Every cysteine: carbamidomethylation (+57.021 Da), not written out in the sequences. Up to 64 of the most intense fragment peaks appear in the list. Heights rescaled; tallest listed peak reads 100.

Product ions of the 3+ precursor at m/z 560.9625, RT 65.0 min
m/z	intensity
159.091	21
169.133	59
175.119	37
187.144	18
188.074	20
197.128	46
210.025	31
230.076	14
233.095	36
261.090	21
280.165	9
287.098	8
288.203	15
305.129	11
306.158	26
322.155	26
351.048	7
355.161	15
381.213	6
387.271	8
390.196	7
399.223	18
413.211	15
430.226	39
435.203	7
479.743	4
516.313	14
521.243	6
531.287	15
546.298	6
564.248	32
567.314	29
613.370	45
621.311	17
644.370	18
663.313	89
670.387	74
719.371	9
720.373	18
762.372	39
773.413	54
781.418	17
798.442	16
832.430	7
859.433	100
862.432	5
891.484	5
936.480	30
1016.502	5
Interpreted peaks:
* 175.119 = y1
* 280.165 = b3-H2O
* 288.203 = y2
* 381.213 = b4-H2O
* 387.271 = y3
* 399.223 = b4
* 479.743 = y8 2+
* 516.313 = y4
* 567.314 = b6
* 613.370 = y5
* 670.387 = y6
* 781.418 = y7-NH3
* 798.442 = y7
Ranked matches:
  TPVTPAVGCQGPEVLR (99%)
PTMs: only the fixed ones; Formula: C72H121N21O23S; Monoisotopic mass: 1679.8665 Da; Mass error: -0.5 ppm; Explained intensity: 25%; Cleavages seen: 10 of 15; Precursor neutral mass: 1679.866 Da; Order not fixed by the main ion series: T1-T4, P5-A6, V7-G8

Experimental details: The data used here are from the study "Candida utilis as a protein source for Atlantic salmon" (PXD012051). Organism of origin: Salmo salar. Enzymatic digestion was performed using trypsin. Recorded on Q Exactive.